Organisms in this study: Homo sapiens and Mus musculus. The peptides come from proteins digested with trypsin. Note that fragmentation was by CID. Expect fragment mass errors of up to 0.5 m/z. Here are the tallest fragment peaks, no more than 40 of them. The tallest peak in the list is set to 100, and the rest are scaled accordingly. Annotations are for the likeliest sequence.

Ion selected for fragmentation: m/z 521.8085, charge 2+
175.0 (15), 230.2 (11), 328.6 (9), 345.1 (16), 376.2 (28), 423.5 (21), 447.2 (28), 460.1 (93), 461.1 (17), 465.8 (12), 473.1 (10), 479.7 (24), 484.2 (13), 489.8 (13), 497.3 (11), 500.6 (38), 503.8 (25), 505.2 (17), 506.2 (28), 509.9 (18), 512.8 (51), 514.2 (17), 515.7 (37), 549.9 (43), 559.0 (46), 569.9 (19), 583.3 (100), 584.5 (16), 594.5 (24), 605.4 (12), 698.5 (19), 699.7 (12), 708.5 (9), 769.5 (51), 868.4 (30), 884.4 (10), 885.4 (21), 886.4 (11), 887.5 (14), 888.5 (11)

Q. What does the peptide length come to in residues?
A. It has 7 residues.

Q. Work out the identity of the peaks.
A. y1 at 175.0 | b1 at 345.1 | b2 at 460.1 | b2 iso1 at 461.1 | y4 at 484.2 | precursor-H2O 2+ at 512.8 | b3 at 559.0 | y5 at 583.3 | b5 at 769.5 | b6 at 868.4

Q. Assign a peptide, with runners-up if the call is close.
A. (tmt)-DDVPLVR
Confidence: high, 98%

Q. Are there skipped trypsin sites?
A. There are none.

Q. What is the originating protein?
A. Phosphatidylinositol 4,5-bisphosphate 5-phosphatase A (Inpp5j, P59644, Mus musculus), residues 733 to 739.

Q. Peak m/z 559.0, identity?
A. Ion: b3. m/z: 559.0. Corresponds to the first 3 residues (DDV), charge 1+.

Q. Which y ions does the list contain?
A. y1, y4 and y5.